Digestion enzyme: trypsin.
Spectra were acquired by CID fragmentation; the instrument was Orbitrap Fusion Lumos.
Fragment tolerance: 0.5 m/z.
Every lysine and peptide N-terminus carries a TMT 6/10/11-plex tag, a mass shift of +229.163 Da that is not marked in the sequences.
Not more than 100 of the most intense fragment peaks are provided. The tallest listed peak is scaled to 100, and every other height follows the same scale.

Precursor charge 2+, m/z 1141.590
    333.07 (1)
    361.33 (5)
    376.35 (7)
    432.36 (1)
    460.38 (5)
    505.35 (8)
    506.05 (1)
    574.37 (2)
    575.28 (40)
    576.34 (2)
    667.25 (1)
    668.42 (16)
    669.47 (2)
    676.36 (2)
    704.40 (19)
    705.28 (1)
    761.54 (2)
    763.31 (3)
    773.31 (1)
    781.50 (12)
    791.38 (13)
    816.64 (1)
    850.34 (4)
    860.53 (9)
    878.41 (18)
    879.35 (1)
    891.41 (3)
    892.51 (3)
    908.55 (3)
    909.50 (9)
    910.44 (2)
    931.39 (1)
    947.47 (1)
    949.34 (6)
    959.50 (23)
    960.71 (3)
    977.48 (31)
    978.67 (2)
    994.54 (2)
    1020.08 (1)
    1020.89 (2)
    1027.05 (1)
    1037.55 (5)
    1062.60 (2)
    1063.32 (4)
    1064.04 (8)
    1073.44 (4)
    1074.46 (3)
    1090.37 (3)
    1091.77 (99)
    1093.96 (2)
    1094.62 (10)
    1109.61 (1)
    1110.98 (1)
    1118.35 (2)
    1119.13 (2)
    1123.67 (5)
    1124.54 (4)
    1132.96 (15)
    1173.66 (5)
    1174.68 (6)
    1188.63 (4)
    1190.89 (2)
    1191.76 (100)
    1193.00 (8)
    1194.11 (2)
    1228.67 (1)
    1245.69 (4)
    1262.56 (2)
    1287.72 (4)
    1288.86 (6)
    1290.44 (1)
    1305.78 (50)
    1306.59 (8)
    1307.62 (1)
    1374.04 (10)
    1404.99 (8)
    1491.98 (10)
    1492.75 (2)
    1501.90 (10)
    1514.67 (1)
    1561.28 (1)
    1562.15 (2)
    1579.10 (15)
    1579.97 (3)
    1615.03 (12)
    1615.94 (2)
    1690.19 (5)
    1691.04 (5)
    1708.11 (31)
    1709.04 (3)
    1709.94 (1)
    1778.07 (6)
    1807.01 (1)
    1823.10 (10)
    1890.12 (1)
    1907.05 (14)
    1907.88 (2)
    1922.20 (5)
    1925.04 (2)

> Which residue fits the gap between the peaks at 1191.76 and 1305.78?
Taking the difference yields 114.02, in agreement with asparagine (N), residue mass 114.04.

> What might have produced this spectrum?
MVDESSVNPGQQLYEK
Conf.: very strong, 99%

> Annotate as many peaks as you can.
y1	376.35
y2	505.35
y3	668.42
y4	781.50
y5	909.50
y6	1037.55
y7	1094.62
y8	1191.76
y9	1305.78
y10	1404.99
y11	1491.98
y12	1579.10
y13	1708.11
y14	1823.10
y15	1922.20
b1	361.33
b2	460.38
b3	575.28
b4	704.40
b5	791.38
b6	878.41
b7	977.48
b8	1091.77
b9	1188.63
b10	1245.69
b11	1374.04
b12	1501.90
b13	1615.03
b14	1778.07
b15	1907.05
y5-NH3	892.51
y8-H2O	1173.66
y8-NH3	1174.68
y9-H2O	1287.72
y9-NH3	1288.86
b6-H2O	860.53
b7-H2O	959.50
b8-H2O	1073.44
a4	676.36
precursor-H2O++	1132.96
b3 M+1	576.34
y3 M+1	669.47
b4 M+1	705.28
b6 M+1	879.35
y5 M+1	910.44
b7 M+1	978.67
y9 M+1	1306.59
y12 M+1	1579.97
b13 M+1	1615.94
y13 M+1	1709.04
b15 M+1	1907.88